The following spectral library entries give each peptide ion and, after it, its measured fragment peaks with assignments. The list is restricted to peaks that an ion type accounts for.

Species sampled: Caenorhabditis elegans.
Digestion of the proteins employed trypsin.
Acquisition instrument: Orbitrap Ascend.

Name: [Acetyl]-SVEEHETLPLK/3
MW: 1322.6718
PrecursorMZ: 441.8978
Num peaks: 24
102.055 25 a1
110.071 23 imm(H)
129.102 35 y1-H2O
130.086 41 y1-NH3
147.113 47 y1
201.123 100 a2
211.108 15 b2-H2O
229.118 11 b2
260.197 12 y2
357.249 51 y3
378.140 11 EEH-H2O internal
396.152 16 EEH internal
419.245 42 y7++
474.762 13 y8-H2O++
539.282 82 y9-H2O++
548.288 80 y9++
571.381 19 y5
597.822 26 y10++
700.424 25 y6
836.341 14 b7-H2O
837.480 10 y7
854.352 17 b7
949.425 16 b8-H2O
967.436 12 b8
Confidence: probable